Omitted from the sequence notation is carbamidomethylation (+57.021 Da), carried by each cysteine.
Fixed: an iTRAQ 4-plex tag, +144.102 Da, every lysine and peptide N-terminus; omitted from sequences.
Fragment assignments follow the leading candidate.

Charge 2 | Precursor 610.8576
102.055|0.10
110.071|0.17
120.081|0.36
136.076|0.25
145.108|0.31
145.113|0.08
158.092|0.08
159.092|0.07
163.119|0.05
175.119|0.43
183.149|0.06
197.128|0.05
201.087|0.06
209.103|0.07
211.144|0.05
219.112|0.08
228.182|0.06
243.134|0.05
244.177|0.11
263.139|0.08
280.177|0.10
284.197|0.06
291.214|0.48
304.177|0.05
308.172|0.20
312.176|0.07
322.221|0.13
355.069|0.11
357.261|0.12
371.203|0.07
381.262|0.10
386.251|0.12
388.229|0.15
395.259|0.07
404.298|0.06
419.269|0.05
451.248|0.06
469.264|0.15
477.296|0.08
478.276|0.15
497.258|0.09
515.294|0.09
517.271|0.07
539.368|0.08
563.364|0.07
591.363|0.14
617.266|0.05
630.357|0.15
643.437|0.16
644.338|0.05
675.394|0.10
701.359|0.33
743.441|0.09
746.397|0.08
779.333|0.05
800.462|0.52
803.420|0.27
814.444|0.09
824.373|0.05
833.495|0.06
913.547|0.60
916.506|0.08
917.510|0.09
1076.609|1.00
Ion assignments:
102.06  imm E
136.08  imm Y
145.11  cleaved tag
158.09  y1-NH3
175.12  y1
280.18  a1
284.20  int LGL
308.17  b1
371.20  y3-NH3
388.23  y3
478.28  b3
517.27  y4
563.36  a4
591.36  b4
630.36  y5
743.44  y6
800.46  y7
833.50  b6
913.55  y8
Top candidate: YLGLLENVR
Match confidence: 0.99
PTMs: only the fixed ones; Formula: C53[13C]3H93N14[15N]O15; Calculated monoisotopic mass: 1219.7047 Da; Precursor mass error: -3.3 ppm; Matched intensity: 39%; Cleavages seen: 7 of 8; Measured neutral mass: 1219.701 Da; Residues the ladder does not order: N7-V8

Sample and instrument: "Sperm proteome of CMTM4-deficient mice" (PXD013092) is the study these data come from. Taxonomy: Mus musculus. Sample details: material: sperm; itraq mix: Cmtm4 knockout and wild type. Cleaved with trypsin. The instrument used was Q Exactive.